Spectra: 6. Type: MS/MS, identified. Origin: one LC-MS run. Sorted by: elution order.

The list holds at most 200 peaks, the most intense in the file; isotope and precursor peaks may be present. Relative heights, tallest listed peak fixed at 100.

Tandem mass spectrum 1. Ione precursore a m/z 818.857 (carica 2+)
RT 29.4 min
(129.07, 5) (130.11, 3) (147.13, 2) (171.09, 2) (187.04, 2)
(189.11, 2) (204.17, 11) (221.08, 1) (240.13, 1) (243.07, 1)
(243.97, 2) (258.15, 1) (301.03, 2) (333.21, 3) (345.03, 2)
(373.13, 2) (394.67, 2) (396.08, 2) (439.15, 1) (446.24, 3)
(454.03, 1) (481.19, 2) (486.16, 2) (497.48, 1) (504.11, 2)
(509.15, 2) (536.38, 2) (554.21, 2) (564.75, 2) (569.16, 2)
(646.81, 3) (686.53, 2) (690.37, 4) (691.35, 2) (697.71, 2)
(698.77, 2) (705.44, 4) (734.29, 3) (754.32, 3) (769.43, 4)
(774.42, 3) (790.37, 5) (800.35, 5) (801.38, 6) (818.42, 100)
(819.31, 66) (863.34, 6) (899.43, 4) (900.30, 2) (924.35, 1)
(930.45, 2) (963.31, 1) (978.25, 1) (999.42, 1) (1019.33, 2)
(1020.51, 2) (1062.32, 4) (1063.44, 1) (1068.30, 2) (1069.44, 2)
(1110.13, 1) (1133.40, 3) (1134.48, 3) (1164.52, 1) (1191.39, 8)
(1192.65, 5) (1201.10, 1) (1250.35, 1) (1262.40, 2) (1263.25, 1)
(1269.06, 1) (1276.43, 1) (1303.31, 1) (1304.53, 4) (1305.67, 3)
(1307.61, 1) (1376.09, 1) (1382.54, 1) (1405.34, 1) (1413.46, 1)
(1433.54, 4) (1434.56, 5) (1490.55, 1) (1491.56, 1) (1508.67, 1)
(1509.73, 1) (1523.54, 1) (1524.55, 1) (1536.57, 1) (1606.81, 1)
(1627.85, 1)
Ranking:
1. TSADENGVETNEWGK [0.99]
Modifications: none; Share of listed intensity explained: 16%; Order not shown by the fragments: T1-S2, A3-D4, G7-V8, T10-W13
What each peak is: y1-H2O at 129.07, y1 at 147.13, b2-H2O at 171.09, y2-NH3 at 187.04, b2 at 189.11, y2 at 204.17, b3-NH3 at 243.07, y3-NH3 at 373.13, b5-H2O at 486.16, b5 at 504.11, y6 at 734.29, b8 at 774.42, y7 at 863.34, y9 at 1019.33, y10 at 1133.40, y10 13C at 1134.48, y11 at 1262.40, y11 13C at 1263.25, b13 at 1433.54, b14 at 1490.55, b14 13C at 1491.56

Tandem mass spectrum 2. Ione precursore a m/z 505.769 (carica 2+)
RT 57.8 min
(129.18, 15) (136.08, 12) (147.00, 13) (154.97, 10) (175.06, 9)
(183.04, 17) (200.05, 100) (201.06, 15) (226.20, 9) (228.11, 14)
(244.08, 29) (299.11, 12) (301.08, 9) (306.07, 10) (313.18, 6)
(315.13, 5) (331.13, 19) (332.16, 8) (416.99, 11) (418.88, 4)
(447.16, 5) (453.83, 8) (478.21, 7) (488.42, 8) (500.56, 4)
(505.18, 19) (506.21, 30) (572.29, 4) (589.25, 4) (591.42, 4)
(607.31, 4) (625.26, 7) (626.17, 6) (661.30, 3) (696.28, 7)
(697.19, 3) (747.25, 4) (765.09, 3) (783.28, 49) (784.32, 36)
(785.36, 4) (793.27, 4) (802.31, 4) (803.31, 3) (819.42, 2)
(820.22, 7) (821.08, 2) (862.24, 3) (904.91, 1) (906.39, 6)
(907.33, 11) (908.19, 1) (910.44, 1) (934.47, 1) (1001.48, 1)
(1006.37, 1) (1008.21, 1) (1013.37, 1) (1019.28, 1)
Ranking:
1. NISAFFSPK [0.99]
Modifications: none; Share of listed intensity explained: 44%; Order not shown by the fragments: N1-I2
What each peak is: y1 at 147.00, a2 at 200.05, b2 at 228.11, y2 at 244.08, b3 at 315.13, y3 at 331.13, y4 at 478.21, y5-H2O at 607.31, y5 at 625.26, y6 at 696.28, y6 13C at 697.19, y7 at 783.28

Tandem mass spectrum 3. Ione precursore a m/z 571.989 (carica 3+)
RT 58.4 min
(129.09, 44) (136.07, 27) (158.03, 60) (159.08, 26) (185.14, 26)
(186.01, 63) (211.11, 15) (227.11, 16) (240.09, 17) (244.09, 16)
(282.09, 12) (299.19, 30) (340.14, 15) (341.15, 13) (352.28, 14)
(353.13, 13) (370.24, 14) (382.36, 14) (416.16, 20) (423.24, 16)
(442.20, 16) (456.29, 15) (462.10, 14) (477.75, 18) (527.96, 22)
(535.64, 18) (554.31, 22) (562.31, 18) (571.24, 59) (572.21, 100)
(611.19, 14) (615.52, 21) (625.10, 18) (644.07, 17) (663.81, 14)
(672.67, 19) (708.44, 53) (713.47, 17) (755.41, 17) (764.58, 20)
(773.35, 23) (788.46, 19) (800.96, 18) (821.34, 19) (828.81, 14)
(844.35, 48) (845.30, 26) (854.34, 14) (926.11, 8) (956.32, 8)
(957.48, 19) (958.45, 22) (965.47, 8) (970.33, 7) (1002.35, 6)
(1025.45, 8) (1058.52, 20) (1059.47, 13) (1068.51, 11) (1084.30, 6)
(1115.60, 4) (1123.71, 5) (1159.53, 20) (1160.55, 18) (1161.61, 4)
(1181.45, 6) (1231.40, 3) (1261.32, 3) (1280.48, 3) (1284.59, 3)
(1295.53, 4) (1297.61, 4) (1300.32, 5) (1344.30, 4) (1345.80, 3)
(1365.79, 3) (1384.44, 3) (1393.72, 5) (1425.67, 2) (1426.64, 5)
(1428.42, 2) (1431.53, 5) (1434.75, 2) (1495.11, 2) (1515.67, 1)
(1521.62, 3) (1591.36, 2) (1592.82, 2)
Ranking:
1. NAIANATTLAEVERLK [0.99]
Modifications: none; Share of listed intensity explained: 43%; Order not shown by the fragments: N1-A2, V12-E13, R14-K16
What each peak is: y1-H2O at 129.09, a2 at 158.03, b2 at 186.01, b3-NH3 at 282.09, b3 at 299.19, b8-H2O 2+ or b4 at 370.24, y3 at 416.16, b10-H2O 2+ at 462.10, b11 2+ at 535.64, y11 2+ at 615.52, y12-H2O 2+ at 663.81, y12 2+ at 672.67, y13 2+ at 708.44, y6-H2O at 755.41, y14 2+ at 764.58, y6 at 773.35, y7 at 844.35, y7 13C at 845.30, y8 at 957.48, y9 at 1058.52, y9 13C at 1059.47, y10 at 1159.53, y10 13C at 1160.55, b13-H2O at 1280.48

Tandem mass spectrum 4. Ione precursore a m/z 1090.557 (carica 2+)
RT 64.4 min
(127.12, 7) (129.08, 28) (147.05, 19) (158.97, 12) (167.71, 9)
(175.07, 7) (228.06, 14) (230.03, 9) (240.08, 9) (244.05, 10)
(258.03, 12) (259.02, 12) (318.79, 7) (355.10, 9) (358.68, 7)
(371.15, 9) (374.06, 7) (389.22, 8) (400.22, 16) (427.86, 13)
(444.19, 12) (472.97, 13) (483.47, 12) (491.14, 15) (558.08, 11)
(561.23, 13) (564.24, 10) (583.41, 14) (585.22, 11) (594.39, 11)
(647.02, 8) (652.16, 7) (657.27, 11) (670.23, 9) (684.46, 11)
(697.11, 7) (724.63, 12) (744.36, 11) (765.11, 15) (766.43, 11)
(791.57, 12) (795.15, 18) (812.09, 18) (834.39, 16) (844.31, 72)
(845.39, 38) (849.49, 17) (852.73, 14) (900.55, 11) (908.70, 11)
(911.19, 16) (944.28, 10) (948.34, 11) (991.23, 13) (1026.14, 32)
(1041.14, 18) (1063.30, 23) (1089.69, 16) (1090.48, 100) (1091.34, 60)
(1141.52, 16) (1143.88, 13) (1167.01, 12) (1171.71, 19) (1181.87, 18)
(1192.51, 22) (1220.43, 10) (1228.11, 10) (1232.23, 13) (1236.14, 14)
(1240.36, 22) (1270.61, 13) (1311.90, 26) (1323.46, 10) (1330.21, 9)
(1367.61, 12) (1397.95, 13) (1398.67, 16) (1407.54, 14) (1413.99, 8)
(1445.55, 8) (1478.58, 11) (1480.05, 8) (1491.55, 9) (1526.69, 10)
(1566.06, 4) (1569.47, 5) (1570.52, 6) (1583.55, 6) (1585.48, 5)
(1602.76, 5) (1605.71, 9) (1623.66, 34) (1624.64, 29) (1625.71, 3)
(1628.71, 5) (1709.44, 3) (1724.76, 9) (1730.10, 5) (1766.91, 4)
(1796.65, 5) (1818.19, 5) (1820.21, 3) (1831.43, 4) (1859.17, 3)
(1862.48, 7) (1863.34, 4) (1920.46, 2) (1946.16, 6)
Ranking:
1. ISNLEPQQESPIPGETAELK [0.99]
Modifications: none; Share of listed intensity explained: 23%; Order not shown by the fragments: I1-E5, S10-I12, P13-E15, T16-A17, E18-L19
What each peak is: y1-H2O at 129.08, y1 at 147.05, y3-H2O at 371.15, y3 at 389.22, a4 at 400.22, y5 at 561.23, y8 at 844.31, y8 13C at 845.39, y11 at 1141.52, y12 at 1270.61, y13 at 1398.67, y14 at 1526.69, b15-NH3 at 1602.76, y15-H2O at 1605.71, y15 at 1623.66, y15 13C at 1624.64

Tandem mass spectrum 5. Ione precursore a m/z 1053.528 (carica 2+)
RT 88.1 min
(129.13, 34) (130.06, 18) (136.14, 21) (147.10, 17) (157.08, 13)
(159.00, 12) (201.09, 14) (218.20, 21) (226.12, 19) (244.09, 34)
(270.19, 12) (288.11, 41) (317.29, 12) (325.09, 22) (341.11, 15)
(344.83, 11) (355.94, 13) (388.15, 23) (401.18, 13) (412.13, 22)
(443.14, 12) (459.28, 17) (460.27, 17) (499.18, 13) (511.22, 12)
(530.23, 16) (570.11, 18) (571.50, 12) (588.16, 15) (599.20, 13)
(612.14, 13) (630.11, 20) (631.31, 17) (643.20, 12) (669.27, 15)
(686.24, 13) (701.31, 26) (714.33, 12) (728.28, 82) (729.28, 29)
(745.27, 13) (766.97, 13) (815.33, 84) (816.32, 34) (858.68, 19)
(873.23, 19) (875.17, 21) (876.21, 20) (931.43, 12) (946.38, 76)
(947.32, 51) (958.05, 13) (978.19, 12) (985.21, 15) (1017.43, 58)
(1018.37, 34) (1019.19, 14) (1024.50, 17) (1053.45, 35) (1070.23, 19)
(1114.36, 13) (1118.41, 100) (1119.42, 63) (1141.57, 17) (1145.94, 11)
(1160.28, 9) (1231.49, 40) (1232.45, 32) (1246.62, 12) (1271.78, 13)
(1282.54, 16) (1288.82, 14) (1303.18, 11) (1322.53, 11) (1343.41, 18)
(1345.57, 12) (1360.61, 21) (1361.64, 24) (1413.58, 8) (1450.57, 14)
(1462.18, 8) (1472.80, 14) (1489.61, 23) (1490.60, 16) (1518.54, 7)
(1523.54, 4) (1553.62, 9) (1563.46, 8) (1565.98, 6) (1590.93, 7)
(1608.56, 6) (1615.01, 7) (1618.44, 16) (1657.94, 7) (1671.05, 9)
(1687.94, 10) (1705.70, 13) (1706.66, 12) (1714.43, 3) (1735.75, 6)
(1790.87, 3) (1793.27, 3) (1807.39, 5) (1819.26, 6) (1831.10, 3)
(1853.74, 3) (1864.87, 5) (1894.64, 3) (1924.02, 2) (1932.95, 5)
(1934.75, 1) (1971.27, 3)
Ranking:
1. GVMLSEEELTAMSPTAAAVAK [0.99]
Modifications: none; Share of listed intensity explained: 49%; Order not shown by the fragments: G1-V2, S5-E6, P14-T15, A18-A20
What each peak is: a2 or y1-H2O at 129.13, y1 at 147.10, b2 at 157.08, b3 at 288.11, y4 at 388.15, b4 at 401.18, y5 at 459.28, y6 at 530.23, b6-H2O at 599.20, y8 at 728.28, y8 13C at 729.28, y15 2+ at 745.27, y9 at 815.33, y9 13C at 816.32, b8 at 875.17, y10 at 946.38, y10 13C at 947.32, y11 at 1017.43, y11 13C at 1018.37, y12 at 1118.41, y12 13C at 1119.42, b11 at 1160.28, y13 at 1231.49, y13 13C at 1232.45, y14 at 1360.61, y15 at 1489.61, y15 13C at 1490.60, y17 at 1705.70, y17 13C at 1706.66, y19-NH3 at 1932.95

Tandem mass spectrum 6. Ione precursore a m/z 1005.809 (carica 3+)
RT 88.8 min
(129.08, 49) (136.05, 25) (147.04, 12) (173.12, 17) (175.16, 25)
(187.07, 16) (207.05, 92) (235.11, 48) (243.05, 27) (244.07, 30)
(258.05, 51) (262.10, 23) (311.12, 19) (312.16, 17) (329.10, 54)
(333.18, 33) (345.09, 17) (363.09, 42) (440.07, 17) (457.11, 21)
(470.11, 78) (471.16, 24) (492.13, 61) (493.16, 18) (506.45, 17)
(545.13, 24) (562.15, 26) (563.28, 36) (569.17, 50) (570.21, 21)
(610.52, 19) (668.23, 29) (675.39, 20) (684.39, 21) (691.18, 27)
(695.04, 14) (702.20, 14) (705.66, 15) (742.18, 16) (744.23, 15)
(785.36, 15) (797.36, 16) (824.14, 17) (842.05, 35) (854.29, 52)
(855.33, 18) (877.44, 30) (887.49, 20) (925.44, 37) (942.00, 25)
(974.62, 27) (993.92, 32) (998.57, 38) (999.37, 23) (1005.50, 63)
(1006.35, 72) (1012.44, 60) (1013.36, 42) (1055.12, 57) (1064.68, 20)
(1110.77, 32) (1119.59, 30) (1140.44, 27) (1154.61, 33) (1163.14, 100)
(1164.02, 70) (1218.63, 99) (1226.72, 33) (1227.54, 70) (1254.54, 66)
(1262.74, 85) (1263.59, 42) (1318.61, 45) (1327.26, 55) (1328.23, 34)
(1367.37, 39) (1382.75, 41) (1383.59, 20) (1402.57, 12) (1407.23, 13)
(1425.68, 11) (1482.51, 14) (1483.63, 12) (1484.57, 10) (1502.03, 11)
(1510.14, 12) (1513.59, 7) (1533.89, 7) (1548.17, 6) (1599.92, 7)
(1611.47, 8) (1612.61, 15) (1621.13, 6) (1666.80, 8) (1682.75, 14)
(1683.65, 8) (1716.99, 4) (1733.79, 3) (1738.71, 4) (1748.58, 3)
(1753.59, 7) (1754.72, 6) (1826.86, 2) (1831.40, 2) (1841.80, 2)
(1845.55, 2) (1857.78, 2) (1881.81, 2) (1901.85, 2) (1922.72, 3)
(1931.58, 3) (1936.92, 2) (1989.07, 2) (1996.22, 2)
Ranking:
1. SFQEAQSELNQAAEDLNQSAGEVVHASR [0.99]
Modifications: none; Share of listed intensity explained: 54%; Order not shown by the fragments: S1-F2
What each peak is: y1 at 175.16, a2 at 207.05, b2 at 235.11, y2-H2O at 244.07, y2 at 262.10, y3 at 333.18, b3-H2O at 345.09, b3 at 363.09, y4 at 470.11, y4 13C at 471.16, b4 at 492.13, b4 13C at 493.16, b5-H2O at 545.13, b5 at 563.28, y5 at 569.17, y5 13C at 570.21, y6 at 668.23, y13 2+ at 684.39, b6 at 691.18, y14 2+ at 742.18, y7 at 797.36, y16 2+ at 842.05, y8 at 854.29, y8 13C at 855.33, y17 2+ at 877.44, y9 at 925.44, y19 2+ at 998.57, y10 at 1012.44, y10 13C at 1013.36, y20 2+ at 1055.12, y21 2+ at 1119.59, y11 at 1140.44, y22 2+ at 1163.14, y23 2+ at 1227.54, y12 at 1254.54, y24 2+ at 1262.74, y25 2+ at 1327.26, y13 at 1367.37, y14 at 1482.51, y14 13C at 1483.63, y15 at 1611.47, y16 at 1682.75, y16 13C at 1683.65, y17 at 1753.59, y17 13C at 1754.72, b17-H2O at 1857.78, y18 at 1881.81

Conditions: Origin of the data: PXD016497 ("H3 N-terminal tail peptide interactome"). Source species: Xenopus laevis. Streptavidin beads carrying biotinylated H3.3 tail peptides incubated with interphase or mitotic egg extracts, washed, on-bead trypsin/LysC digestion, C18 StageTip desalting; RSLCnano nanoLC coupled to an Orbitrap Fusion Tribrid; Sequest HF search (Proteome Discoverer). Sample details: material: egg extract; extract: biotinylated H3.3 N-terminal tail peptide pull-down, streptavidin beads. Digestion protease: trypsin. How were the ions fragmented? By HCD. Fragment tolerance: 0.5 m/z.